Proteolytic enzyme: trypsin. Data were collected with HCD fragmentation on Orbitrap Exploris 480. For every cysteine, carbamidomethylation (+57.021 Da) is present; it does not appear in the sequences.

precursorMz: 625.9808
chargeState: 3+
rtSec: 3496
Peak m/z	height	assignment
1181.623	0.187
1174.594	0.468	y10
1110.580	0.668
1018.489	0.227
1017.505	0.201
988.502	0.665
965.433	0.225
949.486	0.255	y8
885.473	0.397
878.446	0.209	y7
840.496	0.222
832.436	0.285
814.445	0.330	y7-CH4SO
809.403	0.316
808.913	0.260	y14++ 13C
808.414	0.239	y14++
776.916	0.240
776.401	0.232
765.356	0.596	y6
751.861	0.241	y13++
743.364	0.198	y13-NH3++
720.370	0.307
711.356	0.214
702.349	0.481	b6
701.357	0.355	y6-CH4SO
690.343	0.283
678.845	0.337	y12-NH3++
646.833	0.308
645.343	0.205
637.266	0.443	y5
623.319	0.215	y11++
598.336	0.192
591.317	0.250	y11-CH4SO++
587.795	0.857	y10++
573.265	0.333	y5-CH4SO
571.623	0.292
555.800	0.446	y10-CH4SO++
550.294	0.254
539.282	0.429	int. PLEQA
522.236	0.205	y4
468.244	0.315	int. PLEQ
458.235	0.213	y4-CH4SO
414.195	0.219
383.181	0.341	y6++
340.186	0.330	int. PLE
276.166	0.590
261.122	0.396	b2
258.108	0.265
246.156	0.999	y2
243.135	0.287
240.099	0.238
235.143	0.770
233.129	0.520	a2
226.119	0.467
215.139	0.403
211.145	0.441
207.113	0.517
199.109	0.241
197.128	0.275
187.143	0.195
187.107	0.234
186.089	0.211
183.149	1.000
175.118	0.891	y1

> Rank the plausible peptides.
YPLEQAPQALKDM[+15.9949]EAR (very strong)

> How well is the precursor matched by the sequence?
Since the calculated m/z is 625.9805, the error works out to +0.5 ppm.

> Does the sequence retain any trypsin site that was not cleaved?
Missed cleavage count: 1; located after K11.

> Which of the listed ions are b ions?
b2 and b6.